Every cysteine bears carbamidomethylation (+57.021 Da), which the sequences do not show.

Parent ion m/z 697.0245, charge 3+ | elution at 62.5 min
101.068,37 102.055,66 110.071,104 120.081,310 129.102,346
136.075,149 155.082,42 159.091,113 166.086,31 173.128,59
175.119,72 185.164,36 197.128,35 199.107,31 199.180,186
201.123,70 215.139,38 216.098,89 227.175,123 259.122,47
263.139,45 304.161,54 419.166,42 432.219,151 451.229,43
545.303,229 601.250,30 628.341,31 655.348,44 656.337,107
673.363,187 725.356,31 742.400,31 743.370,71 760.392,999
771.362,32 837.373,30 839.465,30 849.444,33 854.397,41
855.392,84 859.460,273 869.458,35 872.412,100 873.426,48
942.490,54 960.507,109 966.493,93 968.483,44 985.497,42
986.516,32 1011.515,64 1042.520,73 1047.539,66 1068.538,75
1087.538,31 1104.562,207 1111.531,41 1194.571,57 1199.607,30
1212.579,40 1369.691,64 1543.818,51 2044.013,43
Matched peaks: 175.119 y1 | 304.161 y2 | 432.219 y3 | 545.303 y4 | 673.363 y5 | 760.392 y6 | 859.460 y7 | 960.507 y8 | 1047.539 y9 | 1104.562 y10 | 227.175 b2 | 656.337 b5 | 771.362 b6 | 872.412 b7 | 985.497 b8 | 1042.520 b9 | 655.348 y5-18 | 743.370 y6-17 | 942.490 y8-18 | 1087.538 y10-17 | 854.397 b7-18 | 855.392 b7-17 | 1111.531 b10-18 | 1212.579 b11-18 | 199.180 a2 | 628.341 a5 | 173.128 internal TV-28 | 197.128 internal TL-18 | 201.123 internal TV | 215.139 internal TL | 216.098 internal SQ | 102.055 imm(E) | 159.091 imm(W)
Peptide: LLENWDTLGSTVSQLQER
Chance of being right: 99%
Modifications: none
Theoretical neutral mass: 2088.0487 Da
Explained intensity: 65%
Bond coverage: 14 of 17
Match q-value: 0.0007
Protein: Apolipoprotein A-I (Apoa1, Q00623)
Protein positions: 69-86
Organism: Mus musculus

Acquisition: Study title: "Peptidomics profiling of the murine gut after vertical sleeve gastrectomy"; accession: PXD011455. Source species: Mus musculus. Recorded for this sample: extract: 80% acetonitrile supernatant, HLB solid phase extraction, reduced and alkylated peptides. Undigested sample; no protease applied. Instrument: Q Exactive.